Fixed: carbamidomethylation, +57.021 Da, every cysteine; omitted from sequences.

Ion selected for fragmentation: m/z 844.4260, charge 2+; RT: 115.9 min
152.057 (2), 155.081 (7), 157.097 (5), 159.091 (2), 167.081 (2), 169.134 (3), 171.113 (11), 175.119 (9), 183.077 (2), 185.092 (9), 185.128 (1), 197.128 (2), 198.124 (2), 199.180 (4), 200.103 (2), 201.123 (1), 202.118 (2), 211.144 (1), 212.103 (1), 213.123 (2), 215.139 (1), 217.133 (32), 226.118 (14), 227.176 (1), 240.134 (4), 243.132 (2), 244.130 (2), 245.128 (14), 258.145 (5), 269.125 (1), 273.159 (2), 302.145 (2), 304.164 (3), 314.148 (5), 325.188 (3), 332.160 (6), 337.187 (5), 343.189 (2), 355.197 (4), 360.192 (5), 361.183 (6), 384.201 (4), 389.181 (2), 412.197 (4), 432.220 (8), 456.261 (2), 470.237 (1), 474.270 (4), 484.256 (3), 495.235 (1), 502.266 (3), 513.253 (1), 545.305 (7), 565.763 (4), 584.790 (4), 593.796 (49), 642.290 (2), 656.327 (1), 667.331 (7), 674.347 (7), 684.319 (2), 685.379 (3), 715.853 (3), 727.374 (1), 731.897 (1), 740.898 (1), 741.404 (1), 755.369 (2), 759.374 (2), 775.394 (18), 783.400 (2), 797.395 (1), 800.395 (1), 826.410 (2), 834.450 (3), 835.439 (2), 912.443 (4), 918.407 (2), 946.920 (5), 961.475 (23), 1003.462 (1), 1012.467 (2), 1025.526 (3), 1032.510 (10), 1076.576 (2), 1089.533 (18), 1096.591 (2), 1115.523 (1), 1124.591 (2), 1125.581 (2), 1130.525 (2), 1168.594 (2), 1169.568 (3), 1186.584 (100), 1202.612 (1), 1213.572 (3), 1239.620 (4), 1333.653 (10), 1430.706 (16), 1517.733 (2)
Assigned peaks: 175.119 [y1] | 304.164 [y2] | 361.183 [y3] | 432.220 [y4] | 545.305 [y5] | 674.347 [y6] | 775.394 [y7] | 961.475 [y8] | 1032.510 [y9] | 1089.533 [y10] | 1186.584 [y11] | 593.796 [y11(2+)] | 1333.653 [y12] | 667.331 [y12(2+)] | 1430.706 [y13] | 715.853 [y13(2+)] | 1517.733 [y14] | 759.374 [y14(2+)] | 171.113 [b2] | 258.145 [b3] | 355.197 [b4] | 502.266 [b5] | 727.374 [b8] | 1169.568 [y11-NH3] | 584.790 [y11-H2O(2+)] | 240.134 [b3-H2O] | 337.187 [b4-H2O] | 484.256 [b5-H2O] | 474.270 [a5] | 155.081 [int(PG)] | 157.097 [int(SP-CO)] | 167.081 [int(SP-H2O)] | 185.092 [int(SP)] | 185.128 [int(IA)] | 201.123 [int(LS)] | 215.139 [int(EI-CO)] | 217.133 [int(PF-CO)] | 226.118 [int(PGA)] | 243.132 [int(EI)] | 245.128 [int(PF)] | 314.148 [int(SPF-H2O)] | 332.160 [int(SPF)] | 412.197 [int(PGAW)] | 470.237 [int(PFPGA)] | 642.290 [int(PGAWTE)] | 159.091 [immonium W]
Putative peptide: GLSPFPGAWTEIAGER 99%
PTMs: none
Calculated monoisotopic mass: 1686.8366 Da
Precursor error: +0.5 ppm
Cleavages seen: 14 of 15
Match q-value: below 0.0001
Species: Ruegeria pomeroyi
Neutral mass: 1686.837 Da
Probably mixed in: GERPTLEEIVDKIGPFTSASDGTGDDAGPERR (4+), giving 783.400 [b7] | 800.395 [y7] | 912.443 [b8] | 1025.526 [b9] | 1124.591 [b10] | 1130.525 [y11] | 1239.620 [b11]

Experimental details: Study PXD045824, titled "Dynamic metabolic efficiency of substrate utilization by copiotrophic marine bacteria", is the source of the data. The study's record names Alteromonas macleodii and Ruegeria pomeroyi DSS-3. The protease here was trypsin. Run on Orbitrap Fusion.